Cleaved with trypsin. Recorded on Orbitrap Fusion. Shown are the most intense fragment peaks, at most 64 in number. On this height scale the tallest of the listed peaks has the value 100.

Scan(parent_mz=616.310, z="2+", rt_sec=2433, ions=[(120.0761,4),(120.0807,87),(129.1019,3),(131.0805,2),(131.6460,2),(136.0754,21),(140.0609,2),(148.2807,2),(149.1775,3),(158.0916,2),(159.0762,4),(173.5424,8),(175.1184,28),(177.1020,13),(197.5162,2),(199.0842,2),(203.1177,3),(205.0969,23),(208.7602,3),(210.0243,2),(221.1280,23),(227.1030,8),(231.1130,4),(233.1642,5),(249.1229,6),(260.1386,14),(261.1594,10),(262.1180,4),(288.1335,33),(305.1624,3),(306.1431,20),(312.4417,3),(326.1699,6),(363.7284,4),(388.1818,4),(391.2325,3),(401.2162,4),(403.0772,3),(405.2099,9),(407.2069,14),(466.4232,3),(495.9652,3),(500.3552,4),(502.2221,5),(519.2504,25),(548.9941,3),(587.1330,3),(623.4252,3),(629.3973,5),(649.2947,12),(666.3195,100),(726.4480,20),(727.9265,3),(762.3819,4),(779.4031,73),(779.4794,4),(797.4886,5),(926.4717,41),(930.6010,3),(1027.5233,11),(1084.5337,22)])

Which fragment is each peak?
{"y1 +R": 175.1184, "y3 +TE": 405.2099, "y4 +N": 519.2504, "y5 +F": 666.3195, "y6 +L": 779.4031, "y7 +F": 926.4717, "y8 +T": 1027.5233, "y9 +G": 1084.5337, "b2 +FG": 205.0969, "b3 +T": 306.1431, "y1-NH3": 158.0916, "y3-NH3": 388.1818, "y4-NH3": 502.2221, "y5-NH3": 649.2947, "y6-NH3": 762.3819, "b3-H2O": 288.1335, "a2": 177.1020, "internal-GT-CO": 131.0805, "internal-GT": 159.0762, "internal-TF-CO": 221.1280, "internal-TF-H2O": 231.1130, "internal-FL-CO": 233.1642, "internal-TF": 249.1229, "internal-FL": 261.1594, "internal-FN": 262.1180, "immonium F": 120.0807}

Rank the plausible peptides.
FGTFLFNTER (99%)

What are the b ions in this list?
b2 and b3.

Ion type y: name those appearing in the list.
y1, y3, y4, y5, y6, y7, y8 and y9.

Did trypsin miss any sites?
Missed cleavages: none.